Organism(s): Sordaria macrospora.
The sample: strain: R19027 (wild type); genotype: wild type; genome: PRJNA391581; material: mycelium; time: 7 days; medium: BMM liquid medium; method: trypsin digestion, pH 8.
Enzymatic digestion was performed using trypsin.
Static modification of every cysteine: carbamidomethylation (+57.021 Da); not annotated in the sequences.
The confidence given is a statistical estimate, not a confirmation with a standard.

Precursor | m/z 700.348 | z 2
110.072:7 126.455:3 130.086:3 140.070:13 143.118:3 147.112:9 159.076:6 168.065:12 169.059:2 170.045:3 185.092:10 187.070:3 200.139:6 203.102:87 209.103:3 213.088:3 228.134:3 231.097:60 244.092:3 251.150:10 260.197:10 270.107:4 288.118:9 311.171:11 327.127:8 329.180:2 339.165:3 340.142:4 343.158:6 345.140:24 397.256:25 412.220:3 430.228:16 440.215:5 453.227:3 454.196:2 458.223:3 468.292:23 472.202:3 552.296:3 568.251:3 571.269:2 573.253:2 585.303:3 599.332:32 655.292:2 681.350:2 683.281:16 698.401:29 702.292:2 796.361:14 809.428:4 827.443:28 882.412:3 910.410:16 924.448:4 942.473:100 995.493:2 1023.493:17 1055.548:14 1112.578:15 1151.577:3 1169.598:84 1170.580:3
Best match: TEGGIDEVMAHIK (prob. 0.99)
Modifications: none
Elemental formula: C59H98N16O21S
Theoretical neutral mass: 1398.6813 Da
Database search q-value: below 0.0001
Protein match: Glutathione S-transferase (SMACR_12864, A0A8S8ZIX0)
Location: 119-131
Measured neutral mass: 1398.681 Da
Ions assigned: 110.072 (imm(H)), 130.086 (y_1-NH3), 147.112 (y_1), 159.076 (int. EG-CO), 169.059 (int. EG-H2O), 187.070 (int. EG), 203.102 (a_2), 209.103 (int. AH), 213.088 (b_2-H2O), 228.134 (int. GGI), 231.097 (b_2), 244.092 (int. EGG), 251.150 (int. HI), 260.197 (y_2), 270.107 (b_3-H2O), 288.118 (b_3), 327.127 (b_4-H2O), 340.142 (int. MAH), 343.158 (int. GGID), 345.140 (b_4), 397.256 (y_3), 430.228 (a_5), 440.215 (b_5-H2O), 453.227 (int. MAHI), 458.223 (b_5), 468.292 (y_4), 573.253 (b_6), 585.303 (y_11++), 599.332 (y_5), 698.401 (y_6), 702.292 (b_7), 809.428 (y_7-H2O), 827.443 (y_7), 942.473 (y_8), 1055.548 (y_9), 1112.578 (y_10), 1151.577 (y_11-H2O), 1169.598 (y_11)